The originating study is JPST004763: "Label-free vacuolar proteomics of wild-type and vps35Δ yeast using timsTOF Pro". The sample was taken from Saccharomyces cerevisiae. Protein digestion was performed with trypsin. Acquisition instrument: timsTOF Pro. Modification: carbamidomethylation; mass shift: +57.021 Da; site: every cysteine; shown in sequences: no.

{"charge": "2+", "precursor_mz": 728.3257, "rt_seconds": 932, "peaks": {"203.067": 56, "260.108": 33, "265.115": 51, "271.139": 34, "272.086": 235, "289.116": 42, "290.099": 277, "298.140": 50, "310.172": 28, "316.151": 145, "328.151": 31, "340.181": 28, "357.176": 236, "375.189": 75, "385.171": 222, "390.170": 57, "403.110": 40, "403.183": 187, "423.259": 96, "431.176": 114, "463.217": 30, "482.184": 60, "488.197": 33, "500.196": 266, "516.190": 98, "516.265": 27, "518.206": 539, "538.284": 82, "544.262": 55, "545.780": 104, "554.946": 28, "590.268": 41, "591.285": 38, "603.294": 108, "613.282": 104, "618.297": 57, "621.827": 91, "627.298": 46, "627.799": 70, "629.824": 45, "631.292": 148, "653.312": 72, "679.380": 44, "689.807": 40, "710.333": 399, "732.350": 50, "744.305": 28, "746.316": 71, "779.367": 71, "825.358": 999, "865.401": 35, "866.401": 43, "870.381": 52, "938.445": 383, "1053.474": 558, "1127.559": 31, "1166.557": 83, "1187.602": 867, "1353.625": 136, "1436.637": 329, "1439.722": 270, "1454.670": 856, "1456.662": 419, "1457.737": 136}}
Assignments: {"310.172": "y2", "423.259": "y3", "538.284": "y4", "653.312": "y5", "710.333": "y6", "825.358": "y7", "938.445": "y8", "1053.474": "y9", "1166.557": "y10", "627.298": "y11²⁺", "203.067": "b2", "290.099": "b3", "403.183": "b4", "518.206": "b5", "631.292": "b6", "746.316": "b7", "618.297": "y11-H2O²⁺", "272.086": "b3-H2O", "385.171": "b4-H2O", "500.196": "b5-H2O", "613.282": "b6-H2O", "375.189": "a4", "603.294": "a6", "298.140": "int. DSL-H2O", "316.151": "int. DSL", "403.110": "int. DGDD", "431.176": "int. DSLD", "627.799": "y11²⁺+i"}
Proposed peptide: SDSLDIDGDDIYK
P(correct): 0.99
Lower-ranked matches: n/a
Monoisotopic mass: 1454.6413 Da | Mass error: -3.0 ppm | Share of listed intensity explained: 55% | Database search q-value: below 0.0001 | Protein: Regulator of V-ATPase in vacuolar membrane protein 1 (RAV1, P47104) | Position in protein: 534-546 | Measured neutral mass: 1454.637 Da